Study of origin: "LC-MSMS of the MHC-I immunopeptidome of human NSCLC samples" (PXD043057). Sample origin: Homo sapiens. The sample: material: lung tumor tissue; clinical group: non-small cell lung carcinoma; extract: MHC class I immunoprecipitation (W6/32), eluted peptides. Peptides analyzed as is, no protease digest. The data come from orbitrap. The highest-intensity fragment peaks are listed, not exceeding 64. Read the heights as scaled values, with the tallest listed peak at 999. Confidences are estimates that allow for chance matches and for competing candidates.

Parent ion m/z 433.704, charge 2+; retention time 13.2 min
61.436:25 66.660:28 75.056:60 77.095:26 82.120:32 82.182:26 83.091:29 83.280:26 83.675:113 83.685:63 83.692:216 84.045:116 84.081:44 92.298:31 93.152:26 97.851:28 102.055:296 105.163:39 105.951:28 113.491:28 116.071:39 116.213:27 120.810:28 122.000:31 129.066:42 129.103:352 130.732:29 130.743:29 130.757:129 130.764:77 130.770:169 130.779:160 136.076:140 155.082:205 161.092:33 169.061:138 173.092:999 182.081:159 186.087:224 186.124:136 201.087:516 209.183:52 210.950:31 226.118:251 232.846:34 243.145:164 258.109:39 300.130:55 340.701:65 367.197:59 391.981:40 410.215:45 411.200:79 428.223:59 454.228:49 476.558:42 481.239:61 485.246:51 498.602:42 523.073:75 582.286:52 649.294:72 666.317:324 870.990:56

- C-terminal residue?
  Tyrosine (Y)

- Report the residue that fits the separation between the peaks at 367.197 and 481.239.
  The separation is 114.042, consistent with asparagine (N) at residue mass 114.043.

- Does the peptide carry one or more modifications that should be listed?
  The answer is no.

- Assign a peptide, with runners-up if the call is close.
  AEGGANKGY, confident

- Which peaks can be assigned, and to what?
  immonium E-H2O 84.045, immonium K-NH3 84.081, immonium E 102.055, immonium Y 136.076, a2 173.092, y1 182.081, internal GGA 186.087, b2 201.087, b3 258.109, internal GGAN 300.130, y3 367.197, y4 481.239, y7-NH3 649.294, y7 666.317

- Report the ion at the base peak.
  m/z 173.092: a2, the first 2 residues (AE), charge 1+, minus CO.

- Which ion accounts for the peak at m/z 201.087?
  That's b2 at m/z 201.087, in other words the first 2 residues (AE), charge 1+.

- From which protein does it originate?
  Zinc finger MIZ domain-containing protein 2 (ZMIZ2, Q8NF64), residues 95 to 103.

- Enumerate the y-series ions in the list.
  y1, y3, y4 and y7.